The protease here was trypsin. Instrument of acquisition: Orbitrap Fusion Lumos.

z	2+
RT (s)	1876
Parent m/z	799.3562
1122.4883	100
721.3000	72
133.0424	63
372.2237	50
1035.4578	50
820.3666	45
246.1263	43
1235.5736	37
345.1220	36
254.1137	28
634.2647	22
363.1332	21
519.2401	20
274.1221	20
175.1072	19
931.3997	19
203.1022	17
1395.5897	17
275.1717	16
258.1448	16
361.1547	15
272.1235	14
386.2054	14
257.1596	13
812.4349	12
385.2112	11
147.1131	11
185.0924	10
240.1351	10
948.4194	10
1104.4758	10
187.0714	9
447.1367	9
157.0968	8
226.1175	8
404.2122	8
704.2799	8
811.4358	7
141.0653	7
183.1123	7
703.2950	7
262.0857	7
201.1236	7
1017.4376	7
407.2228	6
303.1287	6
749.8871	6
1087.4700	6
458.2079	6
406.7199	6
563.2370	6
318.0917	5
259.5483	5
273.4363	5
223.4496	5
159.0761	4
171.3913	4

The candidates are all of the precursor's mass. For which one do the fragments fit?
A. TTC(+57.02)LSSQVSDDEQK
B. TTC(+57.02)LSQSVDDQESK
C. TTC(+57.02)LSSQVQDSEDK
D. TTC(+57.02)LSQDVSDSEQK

A, that is, TTC(+57.02)LSSQVSDDEQK.

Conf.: firm
Identified fragments: y10 at 1122.4883, y6 at 721.3000, imm(C(cam)) at 133.0424, y9 at 1035.4578, y7 at 820.3666, int. C(+57.02)L-CO at 246.1263, y11 at 1235.5736, b3-H2O at 345.1220, y5 at 634.2647, b3 at 363.1332, y4 at 519.2401, int. C(+57.02)L at 274.1221, a2 at 175.1072, y8-NH3 at 931.3997, b2 at 203.1022, y12 at 1395.5897, y2 at 275.1717, y2-NH3 at 258.1448, int. C(+57.02)LS at 361.1547, y3-H2O at 386.2054, y2-H2O at 257.1596, y1 at 147.1131, b2-H2O at 185.0924, y8 at 948.4194, y10-H2O at 1104.4758, int. SDDE at 447.1367, y3 at 404.2122, y6-NH3 at 704.2799, int. LS-H2O at 183.1123, y6-H2O at 703.2950, int. TC(+57.02) at 262.0857, int. LS at 201.1236, y9-H2O at 1017.4376, int. SSQ at 303.1287, b4-H2O at 458.2079, int. SDD at 318.0917